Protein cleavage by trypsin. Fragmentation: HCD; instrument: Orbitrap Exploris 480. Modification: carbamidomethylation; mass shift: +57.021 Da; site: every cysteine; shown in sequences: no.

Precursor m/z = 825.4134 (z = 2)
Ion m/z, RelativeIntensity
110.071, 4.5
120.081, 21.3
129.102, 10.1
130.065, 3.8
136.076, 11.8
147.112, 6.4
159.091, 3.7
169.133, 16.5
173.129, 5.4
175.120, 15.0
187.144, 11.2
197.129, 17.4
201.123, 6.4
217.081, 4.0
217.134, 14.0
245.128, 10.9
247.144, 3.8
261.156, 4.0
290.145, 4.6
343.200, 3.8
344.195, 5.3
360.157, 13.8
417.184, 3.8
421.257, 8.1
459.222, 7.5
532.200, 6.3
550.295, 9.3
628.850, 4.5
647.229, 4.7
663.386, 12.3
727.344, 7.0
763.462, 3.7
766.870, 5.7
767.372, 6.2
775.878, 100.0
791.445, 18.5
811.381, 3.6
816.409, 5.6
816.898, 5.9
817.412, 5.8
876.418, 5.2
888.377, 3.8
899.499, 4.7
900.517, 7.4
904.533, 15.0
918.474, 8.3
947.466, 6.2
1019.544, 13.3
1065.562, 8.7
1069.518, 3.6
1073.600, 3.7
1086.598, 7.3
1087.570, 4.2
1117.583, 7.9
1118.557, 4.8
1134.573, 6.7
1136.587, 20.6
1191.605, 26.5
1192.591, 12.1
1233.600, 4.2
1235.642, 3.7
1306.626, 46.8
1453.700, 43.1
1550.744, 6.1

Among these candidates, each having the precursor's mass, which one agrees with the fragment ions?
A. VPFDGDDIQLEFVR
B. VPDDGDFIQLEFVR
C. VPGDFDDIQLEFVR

Answer: A
Number of matched b and y ions: 17 for A, 11 for B and 13 for C.

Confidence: confident
Peak labels: 175.120 is y1, 421.257 is y3, 550.295 is y4, 663.386 is y5, 791.445 is y6, 904.533 is y7, 1019.544 is y8, 1134.573 is y9, 1191.605 is y10, 1306.626 is y11, 1453.700 is y12, 727.344 is y12 2+, 1550.744 is y13, 775.878 is y13 2+, 197.129 is b2, 344.195 is b3, 459.222 is b4, 766.870 is y13-H2O 2+, 767.372 is y13-NH3 2+, 169.133 is a2, 816.409 is p-H2O 2+, 816.898 is p-NH3 2+, 217.134 is int(PF-CO), 245.128 is int(PF), 247.144 is int(FV), 360.157 is int(PFD), 532.200 is int(PFDGD), 647.229 is int(PFDGDD), 120.081 is Imm-F